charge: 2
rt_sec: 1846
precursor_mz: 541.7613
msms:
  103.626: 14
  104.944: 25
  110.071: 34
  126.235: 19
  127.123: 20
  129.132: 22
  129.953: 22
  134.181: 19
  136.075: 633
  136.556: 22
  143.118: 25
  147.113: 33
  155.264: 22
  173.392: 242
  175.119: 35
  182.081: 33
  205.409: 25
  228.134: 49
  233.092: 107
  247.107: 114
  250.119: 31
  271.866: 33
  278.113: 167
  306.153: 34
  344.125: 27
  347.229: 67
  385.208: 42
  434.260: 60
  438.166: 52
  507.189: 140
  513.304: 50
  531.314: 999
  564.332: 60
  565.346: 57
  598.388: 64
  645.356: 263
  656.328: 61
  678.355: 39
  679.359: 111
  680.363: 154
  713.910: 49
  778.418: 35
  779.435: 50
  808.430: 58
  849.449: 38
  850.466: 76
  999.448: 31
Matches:
1. [Gln->pyro-Glu]-QYYNPSSLK (confidence 0.99)
Molecular formula: C50H71N11O16
Monoisotopic mass: 1081.5080 Da
Mass error: +0.0 ppm
Matched intensity: 58%
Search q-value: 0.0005
Protein's organism: Ferrimicrobium acidiphilum
Observed mass: 1081.508 Da
Stretches of unproven order: Q1-Y3, S7-L8
Peak labels:
m/z 147.113: y1
m/z 347.229: y3
m/z 434.260: y4
m/z 531.314: y5
m/z 645.356: y6
m/z 438.166: b3
m/z 513.304: y5-H2O
m/z 247.107: a2
m/z 250.119: YN-CO internal
m/z 278.113: YN internal
m/z 385.208: PSSL internal
m/z 136.075: imm Y

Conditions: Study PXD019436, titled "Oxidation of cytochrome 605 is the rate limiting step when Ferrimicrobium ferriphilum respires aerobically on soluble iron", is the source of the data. The material is from Ferrimicrobium acidiphilum DSM 19497. Sample conditions: run type: fraction series; strain: DSM 19497; material: cells; fraction: basic reverse phase fraction 07. The digestion used trypsin. Precursors were fragmented using HCD; instrument: Orbitrap Fusion.